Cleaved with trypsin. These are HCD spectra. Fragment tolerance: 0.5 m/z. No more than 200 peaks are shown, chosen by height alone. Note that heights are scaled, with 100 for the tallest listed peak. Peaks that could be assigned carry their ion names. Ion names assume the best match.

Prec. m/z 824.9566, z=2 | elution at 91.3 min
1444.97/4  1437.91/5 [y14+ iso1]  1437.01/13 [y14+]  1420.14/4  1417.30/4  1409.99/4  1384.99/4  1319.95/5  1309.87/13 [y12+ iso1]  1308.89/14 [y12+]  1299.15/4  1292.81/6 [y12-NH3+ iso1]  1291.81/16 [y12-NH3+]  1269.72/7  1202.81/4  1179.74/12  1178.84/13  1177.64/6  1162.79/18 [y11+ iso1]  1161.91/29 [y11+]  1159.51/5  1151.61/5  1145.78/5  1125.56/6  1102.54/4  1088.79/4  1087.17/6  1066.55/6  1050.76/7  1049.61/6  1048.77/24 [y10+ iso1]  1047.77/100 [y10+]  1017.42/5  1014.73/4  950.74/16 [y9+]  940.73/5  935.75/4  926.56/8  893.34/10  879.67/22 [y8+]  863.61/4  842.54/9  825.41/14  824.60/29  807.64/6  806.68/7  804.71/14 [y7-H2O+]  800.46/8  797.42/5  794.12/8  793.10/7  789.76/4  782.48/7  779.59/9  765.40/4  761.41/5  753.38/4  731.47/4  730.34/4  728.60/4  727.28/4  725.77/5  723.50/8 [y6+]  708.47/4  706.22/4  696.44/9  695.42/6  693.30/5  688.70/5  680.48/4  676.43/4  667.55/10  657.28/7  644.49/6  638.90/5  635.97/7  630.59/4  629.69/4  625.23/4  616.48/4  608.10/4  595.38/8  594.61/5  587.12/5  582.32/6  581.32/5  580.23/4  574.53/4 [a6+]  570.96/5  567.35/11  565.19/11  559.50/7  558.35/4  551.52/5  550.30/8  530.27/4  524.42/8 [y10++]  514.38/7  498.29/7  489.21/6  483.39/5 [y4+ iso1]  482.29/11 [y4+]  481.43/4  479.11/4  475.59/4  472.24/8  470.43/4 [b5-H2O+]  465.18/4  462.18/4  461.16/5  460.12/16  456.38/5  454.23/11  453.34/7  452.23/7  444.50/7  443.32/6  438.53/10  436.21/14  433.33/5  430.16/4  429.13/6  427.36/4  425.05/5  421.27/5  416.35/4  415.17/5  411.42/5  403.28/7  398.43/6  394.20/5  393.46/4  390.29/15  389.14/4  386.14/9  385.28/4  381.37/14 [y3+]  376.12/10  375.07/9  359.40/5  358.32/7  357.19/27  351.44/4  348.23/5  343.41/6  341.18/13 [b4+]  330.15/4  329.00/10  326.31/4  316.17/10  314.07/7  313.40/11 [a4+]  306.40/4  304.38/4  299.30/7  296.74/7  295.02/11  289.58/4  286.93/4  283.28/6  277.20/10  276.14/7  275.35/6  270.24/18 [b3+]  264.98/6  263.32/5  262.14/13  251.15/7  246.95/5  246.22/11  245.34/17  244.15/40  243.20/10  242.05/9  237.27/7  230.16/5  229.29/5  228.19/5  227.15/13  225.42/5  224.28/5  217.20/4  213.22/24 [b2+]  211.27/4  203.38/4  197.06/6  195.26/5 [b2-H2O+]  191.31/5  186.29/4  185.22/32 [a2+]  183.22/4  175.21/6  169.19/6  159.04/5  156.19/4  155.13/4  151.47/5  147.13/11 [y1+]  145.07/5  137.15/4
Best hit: VIGAFNPAGVQITSFK - 99%
Modified residues: none
Chemical formula: C77H121N19O21
Monoisotopic mass: 1647.8984 Da
Mass error: +0.1 ppm
Intensity explained: 29%
Cleavages seen: 11 of 15
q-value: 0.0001
Protein's organism: Deinococcus radiodurans
Order taken from the database: V1-I2, G9-V10, Q11-I12, S14-F15